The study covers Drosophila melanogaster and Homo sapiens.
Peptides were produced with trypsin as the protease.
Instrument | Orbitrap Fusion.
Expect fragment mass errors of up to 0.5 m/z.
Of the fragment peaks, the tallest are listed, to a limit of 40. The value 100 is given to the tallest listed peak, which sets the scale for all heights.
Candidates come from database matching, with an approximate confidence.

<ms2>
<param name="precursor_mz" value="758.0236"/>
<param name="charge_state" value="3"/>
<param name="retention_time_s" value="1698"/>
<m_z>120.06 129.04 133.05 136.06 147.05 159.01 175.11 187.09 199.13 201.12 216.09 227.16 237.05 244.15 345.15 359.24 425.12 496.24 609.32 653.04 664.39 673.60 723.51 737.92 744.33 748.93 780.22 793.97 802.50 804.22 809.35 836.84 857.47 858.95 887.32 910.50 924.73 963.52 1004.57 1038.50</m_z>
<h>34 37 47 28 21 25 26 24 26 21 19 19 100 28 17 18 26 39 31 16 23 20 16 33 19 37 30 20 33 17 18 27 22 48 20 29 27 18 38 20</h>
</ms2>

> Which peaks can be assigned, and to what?
175.11 [y1], 359.24 [y3], 496.24 [y4], 609.32 [y5], 809.35 [y7], 910.50 [y8], 1038.50 [y9], 664.39 [y11++], 737.92 [y12++], 802.50 [y13++], 858.95 [y14++], 924.73 [y15++], 1004.57 [y16++], 133.05 [b2++], 425.12 [b3], 780.22 [b6-H2O], 237.05 [a2], 120.06 [Imm-F], 136.06 [Imm-Y]

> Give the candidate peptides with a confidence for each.
TYC(cam)MIEFC(cam)EQTSIIHALR - 99%

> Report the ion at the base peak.
The peak at m/z 237.05 belongs to a2, i.e. the first 2 residues (TY), charge 1+, minus CO.